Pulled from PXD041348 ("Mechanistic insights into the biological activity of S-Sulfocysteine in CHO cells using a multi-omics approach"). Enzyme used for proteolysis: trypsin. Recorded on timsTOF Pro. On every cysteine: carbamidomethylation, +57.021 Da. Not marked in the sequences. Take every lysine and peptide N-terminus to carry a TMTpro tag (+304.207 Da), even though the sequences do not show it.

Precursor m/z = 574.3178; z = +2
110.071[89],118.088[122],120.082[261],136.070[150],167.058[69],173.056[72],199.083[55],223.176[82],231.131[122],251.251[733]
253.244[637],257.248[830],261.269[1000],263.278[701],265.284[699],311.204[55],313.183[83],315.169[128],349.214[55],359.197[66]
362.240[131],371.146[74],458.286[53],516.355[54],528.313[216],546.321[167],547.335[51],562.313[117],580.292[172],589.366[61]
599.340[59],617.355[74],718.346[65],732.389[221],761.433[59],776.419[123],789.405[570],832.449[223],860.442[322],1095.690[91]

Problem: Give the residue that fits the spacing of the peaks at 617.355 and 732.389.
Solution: Subtraction gives 115.034, which matches the residue mass of aspartate (D) (115.027).

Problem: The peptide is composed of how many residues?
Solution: It has 10 residues.

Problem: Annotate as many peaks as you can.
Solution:
- 118.088: y1
- 362.240: b1
- 546.321: b3
- 617.355: b4
- 732.389: b5
- 789.405: b6
- 860.442: b7
- 528.313: b3-H2O
- 599.340: b4-H2O
- 589.366: a4
- 832.449: a7

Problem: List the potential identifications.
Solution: GPSADGALGV
How sure: very strong, 99%

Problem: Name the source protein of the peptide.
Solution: Tripeptidyl-peptidase 2 (Tpp2, A0A8C2M662), residues 413 to 422; it is shared, with other genes numbering 1.

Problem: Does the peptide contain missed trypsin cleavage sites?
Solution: None present.

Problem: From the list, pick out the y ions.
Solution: y1.